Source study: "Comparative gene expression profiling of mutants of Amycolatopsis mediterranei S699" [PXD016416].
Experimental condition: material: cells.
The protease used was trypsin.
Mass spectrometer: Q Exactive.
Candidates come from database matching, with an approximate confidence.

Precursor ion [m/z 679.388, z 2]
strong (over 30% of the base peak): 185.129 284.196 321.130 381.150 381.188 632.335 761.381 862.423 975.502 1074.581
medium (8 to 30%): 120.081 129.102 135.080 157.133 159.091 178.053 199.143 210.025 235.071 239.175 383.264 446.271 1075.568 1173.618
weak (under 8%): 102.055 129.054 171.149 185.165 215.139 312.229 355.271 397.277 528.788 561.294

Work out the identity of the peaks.
m/z 446.27: y4+
m/z 561.29: y5+
m/z 632.34: y6+
m/z 761.38: y7+
m/z 381.19: y7++
m/z 862.42: y8+
m/z 975.50: y9+
m/z 1074.58: y10+
m/z 185.13: b2+
m/z 284.20: b3+
m/z 383.26: b4+
m/z 528.79: y10-H2O++
m/z 157.13: a2+
m/z 355.27: a4+
m/z 171.15: int(VV-CO)
m/z 199.14: int(VV)
m/z 215.14: int(LT)
m/z 312.23: int(LVV)
m/z 102.06: E immonium

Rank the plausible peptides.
{"ALVVLTEADLTGR": "near certain"}

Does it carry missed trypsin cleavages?
No missed sites.

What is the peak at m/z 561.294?
The peak at m/z 561.294 is y5+: the last 5 residues (DLTGR), charge 1+.

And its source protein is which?
Transcription-repair-coupling factor (mfd, A0A9R0P5Z1), residues 458 to 470.

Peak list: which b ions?
b2, b3 and b4.